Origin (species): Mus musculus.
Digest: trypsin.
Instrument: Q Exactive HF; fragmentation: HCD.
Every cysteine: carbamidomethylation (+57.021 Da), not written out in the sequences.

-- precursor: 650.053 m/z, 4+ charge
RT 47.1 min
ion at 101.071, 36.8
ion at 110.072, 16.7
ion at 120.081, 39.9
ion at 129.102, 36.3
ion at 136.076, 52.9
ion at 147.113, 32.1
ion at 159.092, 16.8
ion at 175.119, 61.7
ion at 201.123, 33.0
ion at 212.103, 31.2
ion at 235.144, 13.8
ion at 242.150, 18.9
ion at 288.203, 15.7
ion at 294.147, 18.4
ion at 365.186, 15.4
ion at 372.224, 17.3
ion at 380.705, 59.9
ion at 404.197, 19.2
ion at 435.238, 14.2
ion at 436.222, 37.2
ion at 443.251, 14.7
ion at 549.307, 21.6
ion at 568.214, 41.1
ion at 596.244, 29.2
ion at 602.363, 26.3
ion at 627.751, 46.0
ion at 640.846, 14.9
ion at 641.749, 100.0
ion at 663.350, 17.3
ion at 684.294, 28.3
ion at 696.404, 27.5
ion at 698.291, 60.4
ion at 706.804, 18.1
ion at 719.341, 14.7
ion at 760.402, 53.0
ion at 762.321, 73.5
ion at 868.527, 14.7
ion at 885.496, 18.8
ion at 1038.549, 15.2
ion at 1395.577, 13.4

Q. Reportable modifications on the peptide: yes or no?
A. Yes, this peptide carries oxidation on M21.

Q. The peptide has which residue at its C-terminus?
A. The residue is lysine (K).

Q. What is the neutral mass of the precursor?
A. Mass (neutral) 2596.183 Da, computed as (m/z − 1.00728) × 4.

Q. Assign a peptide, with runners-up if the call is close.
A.
1. DLENHHNDCFIQLSNPNIAAM(+15.99)K | 99%

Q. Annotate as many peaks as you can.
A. Imm-Q 101.071; Imm-H 110.072; Imm-F 120.081; y1-H2O 129.102; y1 147.113; a2 201.123; internal NP 212.103; internal IQ 242.150; y2 294.147; y3 365.186; y4-CH4SO 372.224; y7++ 380.705; y4 436.222; y5 549.307; b9++ 568.214; b10++ 641.749; y6 663.350; y7-CH4SO 696.404; b11++ 698.291; y7 760.402; b12++ 762.321; b11 1395.577

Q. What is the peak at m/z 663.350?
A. At m/z 663.350: y6, corresponding to the last 6 residues (NIAAMK), charge 1+.

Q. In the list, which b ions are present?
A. b9, b10, b11 and b12.

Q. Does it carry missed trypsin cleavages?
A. None.

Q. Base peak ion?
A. It is b10++ at m/z 641.749: the first 10 residues (DLENHHNDCF), charge 2+.